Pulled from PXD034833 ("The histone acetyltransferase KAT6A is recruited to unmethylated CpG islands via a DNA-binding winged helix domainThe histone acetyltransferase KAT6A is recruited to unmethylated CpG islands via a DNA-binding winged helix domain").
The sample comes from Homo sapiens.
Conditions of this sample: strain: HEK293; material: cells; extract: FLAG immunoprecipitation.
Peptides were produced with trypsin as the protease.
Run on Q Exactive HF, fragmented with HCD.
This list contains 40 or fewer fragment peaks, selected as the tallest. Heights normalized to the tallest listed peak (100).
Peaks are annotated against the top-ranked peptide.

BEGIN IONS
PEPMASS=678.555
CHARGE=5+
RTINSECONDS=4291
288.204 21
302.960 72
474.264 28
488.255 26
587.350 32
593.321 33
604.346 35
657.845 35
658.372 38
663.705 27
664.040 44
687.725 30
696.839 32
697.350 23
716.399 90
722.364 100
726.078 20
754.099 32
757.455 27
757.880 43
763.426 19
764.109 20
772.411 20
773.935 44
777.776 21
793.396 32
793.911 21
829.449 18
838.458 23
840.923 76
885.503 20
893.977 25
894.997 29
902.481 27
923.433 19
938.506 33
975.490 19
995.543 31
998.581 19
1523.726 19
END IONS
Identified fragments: {"722.364": "b(12)++", "773.935": "y(13)++", "757.880": "b(13)++", "657.845": "b(11)++", "593.321": "b(10)++", "587.350": "y(5)", "793.396": "b(14)++", "474.264": "y(4)", "902.481": "y(15)++", "757.455": "y(7)", "488.255": "b(8)++", "893.977": "y(15)-NH3++", "838.458": "y(14)++", "288.204": "y(2)", "885.503": "y(8)", "998.581": "y(9)", "975.490": "b(8)", "829.449": "y(14)-H2O++"}
ID: KHRDHAMVPLEEAAQEYQEKLQVALGELR
Chance of being right: 99%
Modified residues: none | Monoisotopic mass: 3387.7358 Da | Intensity explained: 43% | Cleavages seen: 14 of 28 | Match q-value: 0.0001 | Protein match: E3 ubiquitin-protein ligase TRIM21 (TRIM21, P19474) | Residues: 119-147 | Organism: Homo sapiens | Measured neutral mass: 3387.739 Da